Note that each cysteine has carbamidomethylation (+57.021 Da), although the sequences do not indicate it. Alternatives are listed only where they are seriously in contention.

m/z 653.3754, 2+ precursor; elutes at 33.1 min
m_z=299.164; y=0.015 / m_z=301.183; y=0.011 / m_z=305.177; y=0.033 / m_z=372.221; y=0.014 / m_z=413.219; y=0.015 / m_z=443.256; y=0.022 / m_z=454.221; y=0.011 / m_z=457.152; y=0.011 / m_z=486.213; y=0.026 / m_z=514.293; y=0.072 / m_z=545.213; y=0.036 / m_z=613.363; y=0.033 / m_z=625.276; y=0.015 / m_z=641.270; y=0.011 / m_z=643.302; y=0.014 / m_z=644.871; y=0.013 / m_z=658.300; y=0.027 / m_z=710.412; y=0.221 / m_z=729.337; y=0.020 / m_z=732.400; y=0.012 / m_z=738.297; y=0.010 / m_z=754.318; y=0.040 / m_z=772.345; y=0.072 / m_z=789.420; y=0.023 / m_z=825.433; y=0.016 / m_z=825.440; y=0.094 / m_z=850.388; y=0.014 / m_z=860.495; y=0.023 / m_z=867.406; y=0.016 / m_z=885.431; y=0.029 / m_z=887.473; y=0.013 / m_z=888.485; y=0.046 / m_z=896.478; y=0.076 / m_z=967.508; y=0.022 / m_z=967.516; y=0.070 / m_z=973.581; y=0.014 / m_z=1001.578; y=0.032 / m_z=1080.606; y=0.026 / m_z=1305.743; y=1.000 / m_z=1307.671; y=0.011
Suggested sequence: IRGLYEGVLTGK [0.90]
Formula: C59H100N16O17
Calculated monoisotopic mass: 1304.7452 Da
Mass error: -6.9 ppm
Explained intensity: 52%
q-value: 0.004
Residues whose order the peaks leave open: I1-E6, T10-K12
Fragment annotation:
m_z=299.164; y=0.015; label=? / m_z=301.183; y=0.011; label=? / m_z=305.177; y=0.033; label=y3 / m_z=372.221; y=0.014; label=? / m_z=413.219; y=0.015; label=? / m_z=443.256; y=0.022; label=? / m_z=454.221; y=0.011; label=? / m_z=457.152; y=0.011; label=? / m_z=486.213; y=0.026; label=? / m_z=514.293; y=0.072; label=? / m_z=545.213; y=0.036; label=? / m_z=613.363; y=0.033; label=? / m_z=625.276; y=0.015; label=? / m_z=641.270; y=0.011; label=? / m_z=643.302; y=0.014; label=? / m_z=644.871; y=0.013; label=precursor-NH3 2+ / m_z=658.300; y=0.027; label=? / m_z=710.412; y=0.221; label=? / m_z=729.337; y=0.020; label=? / m_z=732.400; y=0.012; label=b6 / m_z=738.297; y=0.010; label=? / m_z=754.318; y=0.040; label=? / m_z=772.345; y=0.072; label=? / m_z=789.420; y=0.023; label=b7 / m_z=825.433; y=0.016; label=? / m_z=825.440; y=0.094; label=? / m_z=850.388; y=0.014; label=? / m_z=860.495; y=0.023; label=a8 / m_z=867.406; y=0.016; label=? / m_z=885.431; y=0.029; label=? / m_z=887.473; y=0.013; label=? / m_z=888.485; y=0.046; label=b8 / m_z=896.478; y=0.076; label=? / m_z=967.508; y=0.022; label=? / m_z=967.516; y=0.070; label=? / m_z=973.581; y=0.014; label=a9 / m_z=1001.578; y=0.032; label=b9 / m_z=1080.606; y=0.026; label=? / m_z=1305.743; y=1.000; label=precursor / m_z=1307.671; y=0.011; label=?

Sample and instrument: Proteins were subjected to digestion with trypsin.